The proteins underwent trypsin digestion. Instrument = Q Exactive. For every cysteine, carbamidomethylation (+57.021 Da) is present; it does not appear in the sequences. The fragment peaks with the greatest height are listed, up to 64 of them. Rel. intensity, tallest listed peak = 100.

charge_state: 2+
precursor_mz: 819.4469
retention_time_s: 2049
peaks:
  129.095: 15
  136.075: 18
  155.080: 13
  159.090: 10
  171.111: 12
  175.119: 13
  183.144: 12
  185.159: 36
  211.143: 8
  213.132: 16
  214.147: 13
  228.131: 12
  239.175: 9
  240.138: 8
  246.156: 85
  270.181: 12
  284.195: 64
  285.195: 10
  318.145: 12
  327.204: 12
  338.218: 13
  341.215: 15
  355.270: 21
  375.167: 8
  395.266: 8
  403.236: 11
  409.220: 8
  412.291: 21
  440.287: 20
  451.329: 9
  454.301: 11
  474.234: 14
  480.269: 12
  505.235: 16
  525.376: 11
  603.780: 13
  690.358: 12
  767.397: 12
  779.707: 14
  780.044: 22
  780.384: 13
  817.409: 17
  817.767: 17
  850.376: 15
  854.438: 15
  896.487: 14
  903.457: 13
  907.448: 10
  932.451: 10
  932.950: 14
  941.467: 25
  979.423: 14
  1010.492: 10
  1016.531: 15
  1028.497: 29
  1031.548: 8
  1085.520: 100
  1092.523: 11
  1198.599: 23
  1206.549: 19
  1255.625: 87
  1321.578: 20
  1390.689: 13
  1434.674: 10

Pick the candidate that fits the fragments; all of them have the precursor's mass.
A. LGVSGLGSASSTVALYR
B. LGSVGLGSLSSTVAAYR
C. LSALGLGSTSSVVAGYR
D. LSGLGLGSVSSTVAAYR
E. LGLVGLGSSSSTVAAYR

The answer is E. Compare the matched b and y ions: 4 for A, 5 for B, 1 for C, 4 for D and 12 for E.

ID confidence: 99%
What each peak is:
mz,ion
136.075,Y immonium
171.111,b2
175.119,y1
270.181,int GLV
284.195,b3
327.204,int GLVG
409.220,y3
412.291,a5
440.287,b5
767.397,y7
854.438,y8
941.467,y9
1010.492,y10-H2O
1028.497,y10
1085.520,y11
1198.599,y12
1255.625,y13